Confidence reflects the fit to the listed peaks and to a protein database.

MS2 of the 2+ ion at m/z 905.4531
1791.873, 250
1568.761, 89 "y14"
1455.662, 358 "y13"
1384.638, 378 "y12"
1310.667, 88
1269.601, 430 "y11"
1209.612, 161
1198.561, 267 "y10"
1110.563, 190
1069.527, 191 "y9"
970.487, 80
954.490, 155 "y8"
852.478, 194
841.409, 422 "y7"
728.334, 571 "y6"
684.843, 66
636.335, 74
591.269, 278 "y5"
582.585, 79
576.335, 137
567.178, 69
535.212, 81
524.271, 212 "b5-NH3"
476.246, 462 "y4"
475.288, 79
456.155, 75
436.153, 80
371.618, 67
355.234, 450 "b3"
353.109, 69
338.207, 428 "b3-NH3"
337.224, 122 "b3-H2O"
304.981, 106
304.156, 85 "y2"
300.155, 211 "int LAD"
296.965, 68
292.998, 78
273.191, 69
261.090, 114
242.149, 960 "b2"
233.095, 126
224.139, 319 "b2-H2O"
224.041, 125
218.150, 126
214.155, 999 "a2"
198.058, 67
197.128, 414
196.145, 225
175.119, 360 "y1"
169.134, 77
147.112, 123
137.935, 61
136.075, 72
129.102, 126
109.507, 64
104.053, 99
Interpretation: QLLADAEDLLHDTAER
Estimated probability: 0.99
Modifications: none
Formula: C76H124N22O29
Monoisotopic mass: 1808.8905 Da
Error: +0.7 ppm
Matched intensity: 66%
Backbone bonds with an ion: 13 of 15
Protein: Response regulator aspartate phosphatase J (rapJ, O34327)
Protein positions: 328-343
Protein's organism: Bacillus subtilis
Precursor neutral mass: 1808.892 Da
Residues whose order the peaks leave open: Q1-L2, T13-A14

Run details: Species of origin: Bacillus subtilis subsp. subtilis str. 168. Recorded for this sample: strain: 168. The protein sample was treated with trypsin for digestion. The peptides were measured on Q Exactive.